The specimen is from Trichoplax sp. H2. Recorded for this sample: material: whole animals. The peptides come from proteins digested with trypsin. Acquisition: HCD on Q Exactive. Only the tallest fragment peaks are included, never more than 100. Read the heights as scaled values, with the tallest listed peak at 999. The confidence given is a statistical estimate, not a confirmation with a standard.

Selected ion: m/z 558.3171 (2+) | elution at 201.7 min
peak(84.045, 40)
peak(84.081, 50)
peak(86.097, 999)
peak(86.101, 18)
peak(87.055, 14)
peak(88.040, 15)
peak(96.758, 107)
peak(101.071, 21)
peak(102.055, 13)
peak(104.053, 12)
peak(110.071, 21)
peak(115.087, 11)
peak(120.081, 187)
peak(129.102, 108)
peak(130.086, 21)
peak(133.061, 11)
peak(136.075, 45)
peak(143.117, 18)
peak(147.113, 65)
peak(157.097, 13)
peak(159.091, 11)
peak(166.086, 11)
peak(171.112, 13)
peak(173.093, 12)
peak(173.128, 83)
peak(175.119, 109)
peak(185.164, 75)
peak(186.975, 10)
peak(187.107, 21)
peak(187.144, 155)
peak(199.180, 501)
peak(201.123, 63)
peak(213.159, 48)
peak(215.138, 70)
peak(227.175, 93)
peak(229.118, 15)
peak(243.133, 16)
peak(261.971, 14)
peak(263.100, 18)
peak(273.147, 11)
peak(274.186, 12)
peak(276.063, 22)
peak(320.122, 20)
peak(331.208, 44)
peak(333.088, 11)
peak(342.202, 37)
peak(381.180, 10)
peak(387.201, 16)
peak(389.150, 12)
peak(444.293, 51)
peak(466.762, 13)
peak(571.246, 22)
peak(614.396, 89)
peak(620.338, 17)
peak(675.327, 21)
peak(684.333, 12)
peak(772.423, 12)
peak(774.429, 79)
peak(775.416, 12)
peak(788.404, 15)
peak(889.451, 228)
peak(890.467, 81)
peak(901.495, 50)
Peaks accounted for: Imm-E-H2O (84.05) | Imm-L/I (86.10) | Imm-E (102.06) | y1 (175.12) | a2 (187.14) | b2 (215.14) | y5 (675.33) | y6 (788.40) | y7 (901.50)
Likeliest peptide: TILLEEIER, probability 85%; something unlisted, probability 15%
Modifications: none
Calculated mass: 1114.6234 Da
Precursor error: -3.4 ppm
Matched intensity: 37%
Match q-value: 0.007
Protein match: polynucleotide adenylyltransferase (TRIADDRAFT_30173, B3S6L9)
Residues: 300-308
Observed mass: 1114.620 Da